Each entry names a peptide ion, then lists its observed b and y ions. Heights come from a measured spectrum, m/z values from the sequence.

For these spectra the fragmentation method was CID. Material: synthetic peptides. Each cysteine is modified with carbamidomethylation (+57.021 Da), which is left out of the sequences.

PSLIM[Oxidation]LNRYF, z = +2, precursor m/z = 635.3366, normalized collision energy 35
185.092:30 (b2)
298.176:240 (b3)
329.150:150 (y2)
411.260:160 (b4)
430.210:40 (y6++)
471.266:539 (b8++)
485.251:240 (y3)
486.752:90 (y7++)
543.294:90 (y8++)
552.797:430 (b9++)
558.296:140 (b5)
586.810:30 (y9++)
599.294:470 (y4)
671.380:130 (b6)
712.378:500 (y5)
785.423:70 (b7)
859.413:999 (y6)
941.524:230 (b8)
972.497:440 (y7)
1085.581:240 (y8)
1104.587:40 (b9)
1172.613:160 (y9)

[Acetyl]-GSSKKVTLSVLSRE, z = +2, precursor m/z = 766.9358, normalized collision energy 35
274.103:20 (b3)
304.162:10 (y2)
391.194:70 (y3)
402.198:30 (b4)
465.766:20 (b9++)
504.278:110 (y4)
530.293:160 (b5)
566.340:70 (y10++)
603.346:100 (y5)
615.359:20 (b12++)
629.362:280 (b6)
630.388:110 (y11++)
673.904:30 (y12++)
690.378:360 (y6)
693.409:420 (b13++)
717.420:30 (y13++)
730.409:70 (b7)
803.462:240 (y7)
843.493:120 (b8)
904.510:999 (y8)
930.525:50 (b9)
1003.578:939 (y9)
1029.594:50 (b10)
1131.673:539 (y10)
1142.678:50 (b11)
1229.710:10 (b12)
1259.768:20 (y11)

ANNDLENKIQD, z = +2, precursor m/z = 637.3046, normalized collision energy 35
262.103:200 (y2)
375.187:50 (y3)
415.157:50 (b4)
450.215:30 (b8++)
503.282:60 (y4)
506.757:150 (b9++)
528.241:90 (b5)
544.765:120 (y9++)
570.786:999 (b10++)
601.786:20 (y10++)
617.325:120 (y5)
657.284:50 (b6)
746.368:120 (y6)
771.327:40 (b7)
859.452:60 (y7)
899.422:150 (b8)
974.479:30 (y8)
1012.506:609 (b9)
1088.522:40 (y9)

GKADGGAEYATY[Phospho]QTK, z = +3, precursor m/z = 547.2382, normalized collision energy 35
186.124:110 (b2)
248.160:40 (y2)
257.161:50 (b3)
343.659:110 (b8++)
360.652:430 (y5++)
372.188:140 (b4)
376.219:110 (y3)
396.170:699 (y6++)
425.190:230 (b9++)
429.209:40 (b5)
460.709:809 (b10++)
477.702:380 (y7++)
486.231:50 (b6)
511.233:260 (b11++)
557.268:160 (b7)
606.253:20 (y10++)
619.249:410 (y4)
632.748:90 (b12++)
634.763:20 (y11++)
686.310:669 (b8)
696.777:100 (b13++)
720.296:999 (y5)
727.795:20 (y13++)
747.301:130 (b14++)
791.333:340 (y6)
849.374:559 (b9)
920.411:130 (b10)
954.397:50 (y7)

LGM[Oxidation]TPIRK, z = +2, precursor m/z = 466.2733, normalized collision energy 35
147.113:34 (y1)
171.113:69 (b2)
303.214:138 (y2)
307.703:34 (y5++)
318.148:138 (b3)
381.221:551 (y6++)
393.221:69 (b7++)
409.731:896 (y7++)
416.298:207 (y3)
419.196:207 (b4)
513.351:999 (y4)
614.398:551 (y5)
761.434:69 (y6)
785.434:138 (b7)
818.455:69 (y7)

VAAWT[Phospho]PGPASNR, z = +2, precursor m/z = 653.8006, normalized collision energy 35
242.150:30 (b3)
289.162:40 (y2)
376.194:100 (y3)
428.229:80 (b4)
440.190:30 (y8++)
447.231:10 (y4)
533.229:190 (y9++)
544.284:130 (y5)
568.748:470 (y10++)
601.305:100 (y6)
604.266:190 (y11++)
609.243:90 (b5)
698.358:999 (y7)
706.296:10 (b6)
763.317:20 (b7)
879.372:280 (y8)
1065.451:80 (y9)
1132.482:20 (b11)
1136.488:40 (y10)

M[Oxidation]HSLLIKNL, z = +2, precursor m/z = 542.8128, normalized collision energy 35
243.112:30 (b4++)
244.166:20 (y4++)
246.145:240 (y2)
285.102:310 (b2)
356.197:50 (b6++)
357.250:150 (y6++)
372.134:90 (b3)
374.240:450 (y3)
420.244:90 (b7++)
477.266:799 (b8++)
485.218:120 (b4)
487.324:210 (y4)
598.302:350 (b5)
600.408:120 (y5)
711.386:999 (b6)
713.492:140 (y6)
800.524:330 (y7)
839.481:340 (b7)
937.583:30 (y8)

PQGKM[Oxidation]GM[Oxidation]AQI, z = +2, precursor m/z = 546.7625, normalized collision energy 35
226.119:375 (b2)
411.235:125 (b4)
417.186:62 (b8++)
481.215:999 (b9++)
498.236:250 (y9++)
682.290:62 (y6)
762.327:125 (b7)
833.364:187 (b8)
867.406:749 (y8)

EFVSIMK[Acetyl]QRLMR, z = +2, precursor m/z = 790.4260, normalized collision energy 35
277.118:80 (b2)
306.159:80 (y2)
376.187:90 (b3)
419.243:140 (y3)
437.258:90 (y6++)
463.219:40 (b4)
502.778:100 (y7++)
559.320:190 (y8++)
575.345:100 (y4)
576.303:80 (b5)
581.308:40 (b9++)
602.836:270 (y9++)
637.850:40 (b10++)
652.370:140 (y10++)
703.403:170 (y5)
707.343:70 (b6)
725.905:999 (y11++)
873.509:80 (y6)
877.449:70 (b7)
1004.549:120 (y7)
1005.507:40 (b8)
1117.633:30 (y8)
1161.609:110 (b9)
1204.665:40 (y9)
1274.693:70 (b10)
1303.734:60 (y10)
1405.733:529 (b11)
1450.802:30 (y11)

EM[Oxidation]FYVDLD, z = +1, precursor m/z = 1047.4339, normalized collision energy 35
424.154:20 (b3)
587.217:70 (b4)
624.288:50 (y5)
686.285:220 (b5)
771.356:80 (y6)
801.312:180 (b6)
914.396:999 (b7)
918.391:20 (y7)

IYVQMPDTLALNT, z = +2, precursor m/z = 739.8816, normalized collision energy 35
234.108:51 (y2)
277.155:101 (b2)
347.193:51 (y3)
376.223:101 (b3)
418.230:89 (y4)
504.282:164 (b4)
531.314:63 (y5)
632.361:63 (y6)
635.322:999 (b5)
732.375:38 (b6)
844.441:936 (y8)
847.402:38 (b7)
948.450:76 (b8)
975.482:164 (y9)
1061.534:278 (b9)
1103.540:139 (y10)
1132.571:202 (b10)
1202.609:13 (y11)
1245.655:278 (b11)

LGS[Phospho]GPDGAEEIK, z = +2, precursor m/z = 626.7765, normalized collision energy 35
260.197:480 (y2)
338.111:350 (b3)
389.239:230 (y3)
395.133:30 (b4)
429.714:100 (y8++)
458.225:120 (y9++)
492.185:20 (b5)
518.282:400 (y4)
541.724:90 (y10++)
570.234:160 (y11++)
589.319:200 (y5)
607.212:470 (b6)
646.341:999 (y6)
664.234:20 (b7)
735.271:10 (b8)
761.368:150 (y7)
858.420:549 (y8)
864.313:60 (b9)
915.442:659 (y9)
993.356:170 (b10)
1082.440:80 (y10)
1106.440:150 (b11)
1139.462:50 (y11)

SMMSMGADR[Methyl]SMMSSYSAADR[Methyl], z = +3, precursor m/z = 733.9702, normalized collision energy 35
219.080:20 (b2)
304.162:50 (y2)
350.120:60 (b3)
375.199:260 (y3)
392.185:40 (y7++)
435.701:70 (y8++)
437.152:80 (b4)
446.236:380 (y4)
491.201:80 (b9++)
501.221:200 (y9++)
533.268:879 (y5)
534.717:250 (b10++)
568.193:200 (b5)
600.237:340 (b11++)
610.258:230 (y11++)
625.214:290 (b6)
665.758:779 (b12++)
695.316:420 (y12++)
696.251:999 (b7)
709.274:539 (b13++)
752.830:300 (y13++)
783.363:420 (y7)
788.348:270 (y14++)
811.278:190 (b8)
816.859:869 (y15++)
834.321:440 (b15++)
870.395:949 (y8)
877.837:719 (b16++)
882.379:549 (y16++)
913.356:280 (b17++)
925.895:350 (y17++)
948.875:160 (b18++)
981.395:120 (b9)
991.415:460 (y18++)
1001.436:450 (y9)
1006.388:80 (b19++)
1068.427:180 (b10)
1132.476:50 (y10)
1199.468:160 (b11)
1219.508:30 (y11)
1330.508:80 (b12)
1417.540:30 (b13)

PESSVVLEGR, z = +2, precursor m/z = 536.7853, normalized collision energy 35
175.119:10 (y1)
227.103:290 (b2)
232.140:150 (y2)
314.135:140 (b3)
361.183:130 (y3)
401.167:50 (b4)
423.738:20 (y8++)
474.267:320 (y4)
500.235:190 (b5)
573.336:649 (y5)
599.304:110 (b6)
672.404:180 (y6)
712.388:50 (b7)
759.436:170 (y7)
841.430:70 (b8)
846.468:999 (y8)
898.452:30 (b9)
975.511:100 (y9)